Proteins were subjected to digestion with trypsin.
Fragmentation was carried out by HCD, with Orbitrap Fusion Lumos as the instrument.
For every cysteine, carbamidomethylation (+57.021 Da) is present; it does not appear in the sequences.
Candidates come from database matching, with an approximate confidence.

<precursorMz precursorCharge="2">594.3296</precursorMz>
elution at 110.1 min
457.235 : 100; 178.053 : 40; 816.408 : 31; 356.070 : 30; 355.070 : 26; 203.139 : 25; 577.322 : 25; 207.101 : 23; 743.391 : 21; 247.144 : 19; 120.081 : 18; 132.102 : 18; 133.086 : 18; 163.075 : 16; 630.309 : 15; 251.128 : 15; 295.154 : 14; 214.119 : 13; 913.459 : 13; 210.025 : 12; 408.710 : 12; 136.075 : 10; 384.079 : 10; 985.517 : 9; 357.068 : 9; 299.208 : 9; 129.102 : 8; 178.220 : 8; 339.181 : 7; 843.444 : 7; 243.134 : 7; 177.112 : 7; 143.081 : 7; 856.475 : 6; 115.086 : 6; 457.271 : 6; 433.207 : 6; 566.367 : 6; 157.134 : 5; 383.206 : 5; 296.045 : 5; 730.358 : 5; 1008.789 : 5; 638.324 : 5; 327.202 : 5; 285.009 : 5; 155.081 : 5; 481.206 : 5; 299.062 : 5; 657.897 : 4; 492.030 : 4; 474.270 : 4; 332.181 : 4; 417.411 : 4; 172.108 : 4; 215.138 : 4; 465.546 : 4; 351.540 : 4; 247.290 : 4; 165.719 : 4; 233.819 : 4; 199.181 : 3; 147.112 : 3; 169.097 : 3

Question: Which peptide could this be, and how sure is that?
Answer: AAAITSDILEAL (very strong, 99%)

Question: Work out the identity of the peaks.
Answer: 115.09 [a2] | 132.10 [y1] | 143.08 [b2] | 203.14 [y2] | 214.12 [b3] | 299.21 [a4] | 327.20 [b4] | 332.18 [y3] | 630.31 [b7] | 743.39 [b8] | 843.44 [y8-H2O] | 856.48 [b9] | 985.52 [b10]

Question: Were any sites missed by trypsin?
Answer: No missed sites.

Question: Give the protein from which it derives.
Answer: Periostin (POSTN, Q15063), residues 252 to 263.

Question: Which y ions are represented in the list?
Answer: y1, y2 and y3.

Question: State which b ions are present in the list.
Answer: b2, b3, b4, b7, b8, b9 and b10.